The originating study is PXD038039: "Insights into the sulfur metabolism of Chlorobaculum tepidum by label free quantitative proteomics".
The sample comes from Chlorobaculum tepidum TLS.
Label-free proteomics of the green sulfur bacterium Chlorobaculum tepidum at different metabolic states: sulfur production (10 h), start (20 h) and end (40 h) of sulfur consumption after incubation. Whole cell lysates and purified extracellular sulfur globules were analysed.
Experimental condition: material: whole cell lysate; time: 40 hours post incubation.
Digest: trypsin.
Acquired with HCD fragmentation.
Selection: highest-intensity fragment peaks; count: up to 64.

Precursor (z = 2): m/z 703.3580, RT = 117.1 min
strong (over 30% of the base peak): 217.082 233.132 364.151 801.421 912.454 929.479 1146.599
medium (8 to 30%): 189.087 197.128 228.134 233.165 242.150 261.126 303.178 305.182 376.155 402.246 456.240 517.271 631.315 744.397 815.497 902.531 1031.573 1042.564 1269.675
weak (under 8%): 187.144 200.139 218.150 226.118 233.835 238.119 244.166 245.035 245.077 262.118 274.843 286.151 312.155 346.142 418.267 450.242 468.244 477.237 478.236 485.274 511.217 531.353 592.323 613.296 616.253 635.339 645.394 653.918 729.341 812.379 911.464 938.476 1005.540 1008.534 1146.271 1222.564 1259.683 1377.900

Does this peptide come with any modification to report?
No, there is none to report.

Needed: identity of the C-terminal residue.
Arginine (R).

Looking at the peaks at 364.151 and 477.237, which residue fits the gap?
The gap amounts to 113.086; the matching residue is leucine or isoleucine (L/I) at residue mass 113.084.

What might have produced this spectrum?
TDFLQGLNDVQR
Match probability: 99%

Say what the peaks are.
189.087 is a2 | 200.139 is internal LN-CO | 217.082 is b2 | 228.134 is internal LN | 242.150 is internal LQ | 286.151 is y2-NH3 | 303.178 is y2 | 346.142 is b3-H2O | 364.151 is b3 | 402.246 is y3 | 456.240 is y8-H2O^2 | 477.237 is b4 | 517.271 is y4 | 631.315 is y5 | 744.397 is y6 | 801.421 is y7 | 911.464 is y8-H2O | 912.454 is y8-NH3 | 929.479 is y8 | 1042.564 is y9

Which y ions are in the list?
y2, y3, y4, y5, y6, y7, y8 and y9.

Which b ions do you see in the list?
b2, b3 and b4.